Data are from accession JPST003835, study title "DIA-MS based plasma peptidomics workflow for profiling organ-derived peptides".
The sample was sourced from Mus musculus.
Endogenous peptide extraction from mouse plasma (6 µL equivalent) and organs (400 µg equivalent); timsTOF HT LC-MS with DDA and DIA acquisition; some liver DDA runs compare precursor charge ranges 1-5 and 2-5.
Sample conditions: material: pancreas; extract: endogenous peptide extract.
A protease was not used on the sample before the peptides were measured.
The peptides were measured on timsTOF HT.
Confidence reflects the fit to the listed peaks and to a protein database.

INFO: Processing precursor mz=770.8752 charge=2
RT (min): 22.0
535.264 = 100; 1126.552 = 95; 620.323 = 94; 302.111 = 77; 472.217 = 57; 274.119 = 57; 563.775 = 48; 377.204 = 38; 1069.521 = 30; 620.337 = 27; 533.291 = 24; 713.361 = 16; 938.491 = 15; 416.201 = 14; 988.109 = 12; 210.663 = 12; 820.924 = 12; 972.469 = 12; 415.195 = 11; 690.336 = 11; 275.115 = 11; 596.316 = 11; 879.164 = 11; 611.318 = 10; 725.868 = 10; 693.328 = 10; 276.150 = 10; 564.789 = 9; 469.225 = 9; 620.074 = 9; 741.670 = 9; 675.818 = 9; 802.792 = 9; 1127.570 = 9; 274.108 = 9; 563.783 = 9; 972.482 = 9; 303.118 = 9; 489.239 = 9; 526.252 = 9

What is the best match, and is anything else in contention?
DWIGPPNNNGVTKE - secure, 99%

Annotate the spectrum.
535.26 [y10(2+)] | 1126.55 [y11] | 620.32 [y12(2+)] | 302.11 [b2] | 472.22 [b4] | 274.12 [a2] | 563.78 [y11(2+)] | 377.20 [y3] | 1069.52 [y10] | 533.29 [y5] | 713.36 [y13(2+)] | 972.47 [y9] | 415.20 [b3] | 611.32 [y12-H2O(2+)] | 276.15 [y2] | 526.25 [y10-H2O(2+)]